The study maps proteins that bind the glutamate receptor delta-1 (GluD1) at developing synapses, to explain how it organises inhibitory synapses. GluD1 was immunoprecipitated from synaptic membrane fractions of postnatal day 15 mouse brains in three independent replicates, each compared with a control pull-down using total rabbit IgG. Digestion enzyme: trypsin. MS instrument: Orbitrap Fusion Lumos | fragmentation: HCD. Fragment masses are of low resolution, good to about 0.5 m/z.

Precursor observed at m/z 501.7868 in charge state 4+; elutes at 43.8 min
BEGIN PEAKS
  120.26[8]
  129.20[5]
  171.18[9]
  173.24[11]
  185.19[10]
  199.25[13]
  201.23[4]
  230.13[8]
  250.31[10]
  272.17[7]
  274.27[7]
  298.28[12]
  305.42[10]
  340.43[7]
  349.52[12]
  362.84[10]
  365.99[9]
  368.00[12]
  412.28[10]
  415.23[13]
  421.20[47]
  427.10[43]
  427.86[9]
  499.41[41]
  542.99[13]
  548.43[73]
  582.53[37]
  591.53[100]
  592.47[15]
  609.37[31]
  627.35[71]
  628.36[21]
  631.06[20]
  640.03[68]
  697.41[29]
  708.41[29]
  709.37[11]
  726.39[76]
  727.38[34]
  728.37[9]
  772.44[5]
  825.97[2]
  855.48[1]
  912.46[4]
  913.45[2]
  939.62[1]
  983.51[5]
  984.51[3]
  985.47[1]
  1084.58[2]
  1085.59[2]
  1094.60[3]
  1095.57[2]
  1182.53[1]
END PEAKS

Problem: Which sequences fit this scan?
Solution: ELRIDVPPTANTPTPVRK (99%)

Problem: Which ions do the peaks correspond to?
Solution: 499.41 (y4) | 250.31 (y4++) | 697.41 (y6) | 349.52 (y6++) | 912.46 (y8) | 983.51 (y9) | 1084.58 (y10) | 542.99 (y10++) | 591.53 (y11++) | 640.03 (y12++) | 427.10 (y12+++) | 627.35 (b5) | 726.39 (b6) | 412.28 (b7++) | 129.20 (y1-H2O) | 631.06 (y12-H2O++) | 609.37 (b5-H2O) | 708.41 (b6-H2O) | 628.36 (b5 13C) | 709.37 (b6-H2O 13C) | 727.38 (b6 13C) | 913.45 (y8 13C) | 984.51 (y9 13C) | 1085.59 (y10 13C)

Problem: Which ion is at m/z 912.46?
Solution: m/z 912.46 is assigned as y8, that is, the last 8 residues (NTPTPVRK), charge 1+.

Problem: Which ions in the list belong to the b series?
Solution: b5, b6 and b7.

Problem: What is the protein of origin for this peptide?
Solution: Arf-GAP with GTPase, ANK repeat and PH domain-containing protein 1 (Agap1, Q8BXK8), residues 292 to 309.

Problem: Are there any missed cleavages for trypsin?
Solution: 2 (after R3 and R17).